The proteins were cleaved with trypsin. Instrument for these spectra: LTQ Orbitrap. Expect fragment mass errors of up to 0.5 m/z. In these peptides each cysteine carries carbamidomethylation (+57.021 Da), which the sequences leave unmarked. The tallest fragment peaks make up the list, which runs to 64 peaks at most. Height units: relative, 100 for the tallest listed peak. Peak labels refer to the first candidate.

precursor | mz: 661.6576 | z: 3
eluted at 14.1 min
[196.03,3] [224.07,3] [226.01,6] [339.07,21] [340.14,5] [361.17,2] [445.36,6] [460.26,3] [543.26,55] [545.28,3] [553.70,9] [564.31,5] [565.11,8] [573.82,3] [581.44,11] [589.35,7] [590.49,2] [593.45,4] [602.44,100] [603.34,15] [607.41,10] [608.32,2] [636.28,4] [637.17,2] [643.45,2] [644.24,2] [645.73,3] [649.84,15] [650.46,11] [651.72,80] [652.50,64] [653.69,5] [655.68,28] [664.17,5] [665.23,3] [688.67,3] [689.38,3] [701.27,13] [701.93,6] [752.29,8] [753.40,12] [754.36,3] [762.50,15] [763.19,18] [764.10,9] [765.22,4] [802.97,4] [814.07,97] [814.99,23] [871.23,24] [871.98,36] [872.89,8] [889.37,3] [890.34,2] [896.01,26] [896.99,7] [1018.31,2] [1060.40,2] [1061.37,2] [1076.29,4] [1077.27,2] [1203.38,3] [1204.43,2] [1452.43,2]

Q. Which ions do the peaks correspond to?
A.
* 224.07 = b2-H2O
* 339.07 = b3-H2O
* 361.17 = y3
* 445.36 = y7²⁺
* 460.26 = y4
* 543.26 = y14³⁺
* 564.31 = b5-H2O
* 573.82 = y9²⁺
* 581.44 = y15³⁺
* 589.35 = y5
* 590.49 = y5+i
* 602.44 = y10²⁺
* 607.41 = b11-H2O²⁺
* 651.72 = y11²⁺
* 655.68 = parent-H2O³⁺
* 701.27 = y12²⁺
* 752.29 = y6
* 753.40 = b13-H2O²⁺
* 762.50 = b13²⁺ or b7-H2O
* 802.97 = b14-H2O²⁺
* 814.07 = y14²⁺
* 871.23 = y15²⁺ or y7-H2O
* 889.37 = y7
* 890.34 = y7+i
* 896.01 = b16-H2O²⁺
* 1018.31 = y8
* 1203.38 = y10
* 1204.43 = y10+i

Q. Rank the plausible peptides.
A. QLDPQVVGQEHYEVADR
Match probability: 0.99
Lower-ranked matches: none close